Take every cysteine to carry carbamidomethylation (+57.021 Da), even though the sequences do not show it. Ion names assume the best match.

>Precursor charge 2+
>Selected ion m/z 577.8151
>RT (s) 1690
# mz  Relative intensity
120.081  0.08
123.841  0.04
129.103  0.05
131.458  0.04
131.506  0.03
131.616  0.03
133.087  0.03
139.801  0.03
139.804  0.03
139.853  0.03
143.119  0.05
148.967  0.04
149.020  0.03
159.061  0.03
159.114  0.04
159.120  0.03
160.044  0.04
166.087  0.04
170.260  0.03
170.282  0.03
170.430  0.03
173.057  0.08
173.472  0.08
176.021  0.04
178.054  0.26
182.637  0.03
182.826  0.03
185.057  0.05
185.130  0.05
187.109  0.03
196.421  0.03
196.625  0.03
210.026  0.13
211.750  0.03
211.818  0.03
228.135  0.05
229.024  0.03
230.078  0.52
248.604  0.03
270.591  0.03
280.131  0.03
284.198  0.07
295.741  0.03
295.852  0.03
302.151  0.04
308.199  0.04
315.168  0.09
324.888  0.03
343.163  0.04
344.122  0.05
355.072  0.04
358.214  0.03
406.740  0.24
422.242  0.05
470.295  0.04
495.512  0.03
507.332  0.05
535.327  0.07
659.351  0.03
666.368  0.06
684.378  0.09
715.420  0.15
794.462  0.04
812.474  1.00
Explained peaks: [(715.420, "y6"), (358.214, "y6^2"), (812.474, "y7 +P"), (406.740, "y7^2"), (173.057, "b2 +DG"), (230.078, "b3 +G"), (343.163, "b4 +L"), (129.103, "y1-H2O"), (315.168, "a4"), (228.135, "internal LN"), (308.199, "internal LPP"), (422.242, "internal PPLN"), (535.327, "internal PPLNL"), (666.368, "internal PPLNLM")]
Peptide matches:
1) DGGLPPLNLMK (confidence 0.60)
Precursor neutral mass: 1153.616 Da

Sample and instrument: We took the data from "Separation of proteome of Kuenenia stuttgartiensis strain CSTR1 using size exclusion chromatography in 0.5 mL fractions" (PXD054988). Sample organism: Candidatus Kuenenia stuttgartensis. The sample: run type: fraction series; strain: CSTR1; material: cell extract; extract: size exclusion fraction F17 (0.5 mL); fraction: F17. Protein cleavage by trypsin. The mass spectrometer used was Orbitrap Fusion, with HCD as the fragmentation method.